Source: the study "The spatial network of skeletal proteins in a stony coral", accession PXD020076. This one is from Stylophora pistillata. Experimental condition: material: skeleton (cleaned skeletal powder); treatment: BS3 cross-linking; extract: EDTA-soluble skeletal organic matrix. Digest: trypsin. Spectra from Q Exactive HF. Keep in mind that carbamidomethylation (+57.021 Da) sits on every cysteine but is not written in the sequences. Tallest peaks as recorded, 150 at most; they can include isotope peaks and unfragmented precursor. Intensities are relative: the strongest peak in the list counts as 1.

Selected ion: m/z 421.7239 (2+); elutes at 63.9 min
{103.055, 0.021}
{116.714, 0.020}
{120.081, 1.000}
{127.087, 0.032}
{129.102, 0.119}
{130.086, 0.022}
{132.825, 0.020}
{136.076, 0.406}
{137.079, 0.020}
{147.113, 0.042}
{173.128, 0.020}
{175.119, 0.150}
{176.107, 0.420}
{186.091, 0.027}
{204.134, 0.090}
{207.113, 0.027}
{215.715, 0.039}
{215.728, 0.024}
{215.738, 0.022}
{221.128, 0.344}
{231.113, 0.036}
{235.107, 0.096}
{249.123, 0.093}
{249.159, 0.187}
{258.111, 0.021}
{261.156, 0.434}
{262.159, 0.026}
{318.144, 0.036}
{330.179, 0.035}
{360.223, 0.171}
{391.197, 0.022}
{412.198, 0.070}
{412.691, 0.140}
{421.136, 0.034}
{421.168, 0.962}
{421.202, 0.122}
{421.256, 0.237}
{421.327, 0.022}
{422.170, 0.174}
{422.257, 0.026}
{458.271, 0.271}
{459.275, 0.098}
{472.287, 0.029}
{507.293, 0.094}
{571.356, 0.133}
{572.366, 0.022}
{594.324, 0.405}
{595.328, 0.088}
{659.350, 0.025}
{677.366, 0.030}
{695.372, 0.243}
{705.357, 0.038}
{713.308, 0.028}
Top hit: FTSFVGGK
Reliability: 0.99
Also possible: none in contention
Modifications: none | Molecular formula: C40H59N9O11 | Precursor error: -0.2 ppm | Share of listed intensity explained: 47% | Cleavages seen: 7 of 7 | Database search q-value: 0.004 | Measured neutral mass: 841.433 Da
Interpreted peaks: 120.081 -> F immonium; 129.102 -> y(1)-18; 130.086 -> y(1)-17; 147.113 -> y(1); 204.134 -> y(2); 207.113 -> int SF-28; 221.128 -> a(2); 231.113 -> b(2)-18; 235.107 -> int SF; 249.123 -> b(2); 261.156 -> y(3); 262.159 -> y(3) M+1; 318.144 -> b(3)-18; 360.223 -> y(4); 391.197 -> int SFVG; 507.293 -> y(5); 594.324 -> y(6); 595.328 -> y(6) M+1; 677.366 -> y(7)-18; 695.372 -> y(7)